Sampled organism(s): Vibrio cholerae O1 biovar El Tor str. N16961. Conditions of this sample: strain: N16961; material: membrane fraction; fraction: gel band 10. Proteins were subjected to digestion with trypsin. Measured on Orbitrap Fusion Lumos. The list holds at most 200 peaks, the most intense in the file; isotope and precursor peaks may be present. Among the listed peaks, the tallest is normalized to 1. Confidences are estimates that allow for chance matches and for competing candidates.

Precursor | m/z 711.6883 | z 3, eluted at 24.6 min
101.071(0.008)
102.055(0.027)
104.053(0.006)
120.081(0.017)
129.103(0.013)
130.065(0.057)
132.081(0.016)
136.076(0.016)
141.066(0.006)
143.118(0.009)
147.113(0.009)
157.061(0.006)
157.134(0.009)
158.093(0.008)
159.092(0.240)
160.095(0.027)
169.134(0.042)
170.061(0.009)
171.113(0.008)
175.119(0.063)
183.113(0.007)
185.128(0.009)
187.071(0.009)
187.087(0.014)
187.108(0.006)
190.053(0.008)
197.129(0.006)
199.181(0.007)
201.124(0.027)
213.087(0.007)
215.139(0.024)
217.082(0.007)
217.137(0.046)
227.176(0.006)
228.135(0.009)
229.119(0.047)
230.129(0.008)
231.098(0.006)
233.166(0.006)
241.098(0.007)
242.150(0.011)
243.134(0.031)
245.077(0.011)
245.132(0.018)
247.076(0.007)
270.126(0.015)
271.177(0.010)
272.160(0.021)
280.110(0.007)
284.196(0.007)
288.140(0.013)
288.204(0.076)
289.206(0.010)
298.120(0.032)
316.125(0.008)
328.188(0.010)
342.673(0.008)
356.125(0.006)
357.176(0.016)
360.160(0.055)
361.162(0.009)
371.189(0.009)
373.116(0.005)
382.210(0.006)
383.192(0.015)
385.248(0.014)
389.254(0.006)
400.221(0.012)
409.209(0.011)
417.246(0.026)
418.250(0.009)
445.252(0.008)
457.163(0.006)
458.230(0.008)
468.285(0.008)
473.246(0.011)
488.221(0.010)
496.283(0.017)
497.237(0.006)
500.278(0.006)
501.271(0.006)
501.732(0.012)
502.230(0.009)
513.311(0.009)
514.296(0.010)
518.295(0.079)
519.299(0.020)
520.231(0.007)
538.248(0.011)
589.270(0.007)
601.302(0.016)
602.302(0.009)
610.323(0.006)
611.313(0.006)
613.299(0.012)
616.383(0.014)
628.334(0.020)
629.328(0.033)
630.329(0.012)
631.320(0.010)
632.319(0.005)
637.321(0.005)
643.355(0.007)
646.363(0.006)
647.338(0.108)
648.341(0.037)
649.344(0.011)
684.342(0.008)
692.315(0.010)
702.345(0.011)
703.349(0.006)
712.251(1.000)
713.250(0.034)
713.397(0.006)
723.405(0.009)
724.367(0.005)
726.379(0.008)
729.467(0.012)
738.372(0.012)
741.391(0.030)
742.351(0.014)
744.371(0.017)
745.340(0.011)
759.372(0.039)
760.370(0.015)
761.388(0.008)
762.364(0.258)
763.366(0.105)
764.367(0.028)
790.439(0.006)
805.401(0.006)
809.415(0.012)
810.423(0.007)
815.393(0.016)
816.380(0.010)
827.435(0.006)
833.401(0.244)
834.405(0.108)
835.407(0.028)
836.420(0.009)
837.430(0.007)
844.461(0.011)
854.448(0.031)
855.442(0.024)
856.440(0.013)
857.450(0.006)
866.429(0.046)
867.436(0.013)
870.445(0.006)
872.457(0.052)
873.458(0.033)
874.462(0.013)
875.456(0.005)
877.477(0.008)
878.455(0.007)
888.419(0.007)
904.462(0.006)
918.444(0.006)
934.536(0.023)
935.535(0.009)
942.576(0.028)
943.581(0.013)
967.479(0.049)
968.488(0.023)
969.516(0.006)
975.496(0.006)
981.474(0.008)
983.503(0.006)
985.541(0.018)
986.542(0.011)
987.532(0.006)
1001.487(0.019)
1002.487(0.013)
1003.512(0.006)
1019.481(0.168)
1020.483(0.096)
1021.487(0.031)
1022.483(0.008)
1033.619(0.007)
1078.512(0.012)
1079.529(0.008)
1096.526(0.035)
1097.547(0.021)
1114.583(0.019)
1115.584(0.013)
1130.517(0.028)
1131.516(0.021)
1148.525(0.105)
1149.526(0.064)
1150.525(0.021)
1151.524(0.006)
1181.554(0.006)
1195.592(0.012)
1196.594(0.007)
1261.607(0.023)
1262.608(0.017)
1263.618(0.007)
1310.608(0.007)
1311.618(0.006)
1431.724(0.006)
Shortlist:
- LMDLQTGLIEWADETEIR (near certain, 99%)
Chemical formula: C93H149N23O32S | Calculated mass: 2132.0460 Da | Matched intensity: 56% | From protein: Penicillin-binding protein activator LpoB (VC_1894, Q9KQV4) | Residues: 169-186 | Taxon: Vibrio cholerae | Observed mass: 2132.043 Da
Assigned peaks:
101.071 → imm(Q)
102.055 → imm(E)
104.053 → imm(M)
143.118 → internal-GL-CO
158.093 → y1-NH3
159.092 → imm(W)
160.095 → imm(W) isotope
171.113 → internal-GL
175.119 → y1
187.071 → internal-AD
199.181 → internal-LI-CO
213.087 → internal-ET-H2O
215.139 → internal-IE-CO
217.082 → internal-DE-CO
217.137 → a2
227.176 → internal-LI
231.098 → internal-ET
242.150 → internal-LQ
243.134 → internal-IE
245.077 → internal-DE
245.132 → b2
247.076 → internal-MD
271.177 → y2-NH3
272.160 → internal-TGL
284.196 → internal-GLI
288.204 → y2
289.206 → y2 isotope
357.176 → internal-DLQ
360.160 → b3
361.162 → b3 isotope
385.248 → internal-TGLI
400.221 → y3-NH3
417.246 → y3
418.250 → y3 isotope
445.252 → a4
473.246 → b4
488.221 → internal-MDLQ
500.278 → y4-H2O
501.271 → y4-NH3
501.732 → y8-NH3 2+
502.230 → y8-NH3 2+ isotope
518.295 → y4
519.299 → y4 isotope
601.302 → b5
602.302 → b5 isotope
629.328 → y5-H2O
630.329 → y5-H2O isotope
647.338 → y5
648.341 → y5 isotope
649.344 → y5 2nd isotope
684.342 → b6-H2O
702.345 → b6
703.349 → b6 isotope
742.351 → b7-NH3
745.340 → y6-NH3
759.372 → b7
760.370 → b7 isotope
762.364 → y6
763.366 → y6 isotope
764.367 → y6 2nd isotope
815.393 → y7-H2O
816.380 → y7-NH3
833.401 → y7
834.405 → y7 isotope
835.407 → y7 2nd isotope
844.461 → a8
854.448 → b8-H2O
872.457 → b8
873.458 → b8 isotope
874.462 → b8 2nd isotope
878.455 → y15-H2O 2+
985.541 → b9
986.542 → b9 isotope
1019.481 → y8
1020.483 → y8 isotope
1021.487 → y8 2nd isotope
1022.483 → y8 3rd isotope
1097.547 → b10-NH3
1114.583 → b10
1115.584 → b10 isotope
1130.517 → y9-H2O
1131.516 → y9-H2O isotope
1148.525 → y9
1149.526 → y9 isotope
1150.525 → y9 2nd isotope
1151.524 → y9 3rd isotope
1261.607 → y10
1262.608 → y10 isotope
1263.618 → y10 2nd isotope
1431.724 → y12
Probable second peptide in the scan: LDVETGATVEFDK/2 at m/z 712.35, with y1 147.113, b2 229.119, b3 328.188, y3 409.209, y4 538.248, y5 637.321, y6 738.372, y8 866.429, y9 967.479, y11 1195.592, y12 1310.608